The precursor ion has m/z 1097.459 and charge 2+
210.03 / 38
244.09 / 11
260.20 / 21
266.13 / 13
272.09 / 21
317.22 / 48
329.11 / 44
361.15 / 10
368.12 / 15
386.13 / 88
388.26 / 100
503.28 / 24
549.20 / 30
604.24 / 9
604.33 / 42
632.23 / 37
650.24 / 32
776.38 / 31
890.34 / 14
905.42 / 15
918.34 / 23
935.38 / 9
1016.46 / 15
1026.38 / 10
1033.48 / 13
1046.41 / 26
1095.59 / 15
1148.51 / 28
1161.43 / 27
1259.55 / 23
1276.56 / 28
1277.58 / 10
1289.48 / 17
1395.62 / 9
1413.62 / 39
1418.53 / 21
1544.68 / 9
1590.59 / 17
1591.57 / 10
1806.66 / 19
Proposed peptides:
1) [Formyl]-DQGGYTMHQDQEGDTDAGLK (prob. 0.90)
Elemental formula: C88H132N26O38S
Explained intensity: 89%
From protein: Microtubule-associated protein tau (MAPT, P10636)
Protein positions: 25-44
Protein's organism: Homo sapiens
Marked peaks:
260.20  y2
317.22  y3
388.26  y4
503.28  y5
604.33  y6
776.38  y8
905.42  y9
1033.48  y10
1148.51  y11
1276.56  y12
1413.62  y13
1544.68  y14
272.09  b2
329.11  b3
386.13  b4
549.20  b5
650.24  b6
918.34  b8
1046.41  b9
1161.43  b10
1289.48  b11
1418.53  b12
1590.59  b14
1806.66  b16
1016.46  y10-NH3
1259.55  y12-NH3
1395.62  y13-H2O
368.12  b4-H2O
632.23  b6-H2O
244.09  a2
890.34  a8
266.13  internal HQ

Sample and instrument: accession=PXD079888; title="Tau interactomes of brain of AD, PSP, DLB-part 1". Sample origin: Homo sapiens. Recorded for this sample: material: postmortem brain; clinical group: dementia with Lewy bodies; treatment: pull-down with T18 anti-misfolded tau antibody. Peptides were generated by digestion with trypsin. These are HCD spectra acquired on Q Exactive.